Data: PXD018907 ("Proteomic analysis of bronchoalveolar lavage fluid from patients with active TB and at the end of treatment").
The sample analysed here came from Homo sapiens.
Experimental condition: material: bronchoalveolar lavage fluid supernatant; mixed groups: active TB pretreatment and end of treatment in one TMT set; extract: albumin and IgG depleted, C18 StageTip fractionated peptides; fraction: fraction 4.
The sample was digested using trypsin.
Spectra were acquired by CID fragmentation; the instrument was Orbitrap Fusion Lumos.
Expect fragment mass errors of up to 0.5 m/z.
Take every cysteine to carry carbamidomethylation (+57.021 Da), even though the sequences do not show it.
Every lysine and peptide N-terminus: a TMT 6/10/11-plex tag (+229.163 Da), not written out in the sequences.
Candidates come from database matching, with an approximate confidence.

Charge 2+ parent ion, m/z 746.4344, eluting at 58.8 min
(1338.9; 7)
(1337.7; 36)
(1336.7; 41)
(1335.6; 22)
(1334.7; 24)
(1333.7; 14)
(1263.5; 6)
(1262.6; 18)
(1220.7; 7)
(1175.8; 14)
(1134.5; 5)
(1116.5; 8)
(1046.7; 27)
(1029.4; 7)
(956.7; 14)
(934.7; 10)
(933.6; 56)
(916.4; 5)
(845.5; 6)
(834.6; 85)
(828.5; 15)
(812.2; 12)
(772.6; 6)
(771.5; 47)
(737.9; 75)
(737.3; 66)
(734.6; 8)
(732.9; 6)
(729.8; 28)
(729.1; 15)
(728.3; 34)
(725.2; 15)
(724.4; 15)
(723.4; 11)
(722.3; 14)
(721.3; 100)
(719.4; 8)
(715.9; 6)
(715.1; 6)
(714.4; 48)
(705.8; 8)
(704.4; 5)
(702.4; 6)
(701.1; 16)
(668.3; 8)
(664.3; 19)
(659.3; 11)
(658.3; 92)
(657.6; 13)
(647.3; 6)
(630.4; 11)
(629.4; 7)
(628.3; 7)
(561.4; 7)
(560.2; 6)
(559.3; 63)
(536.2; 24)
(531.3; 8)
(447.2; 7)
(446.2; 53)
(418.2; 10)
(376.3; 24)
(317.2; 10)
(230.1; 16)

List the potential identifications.
SEIVIGQCK (confidence 99%)

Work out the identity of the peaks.
721.3 y4, 658.3 b4, 834.6 y5, 737.3 p-H2O 2+, 559.3 b3, 933.6 y6, 446.2 b2, 771.5 b5, 1046.7 y7, 376.3 y1, 536.2 y2, 664.3 y3, 828.5 b6, 1175.8 y8, 722.3 y4 iso1, 956.7 b7, 659.3 b4 iso1, 317.2 b1, 418.2 a2, 934.7 y6 iso1, 531.3 a3, 1116.5 b8, 447.2 b2 iso1, 560.2 b3 iso1, 772.6 b5 iso1, 647.3 y3-NH3, 704.4 y4-NH3, 916.4 y6-NH3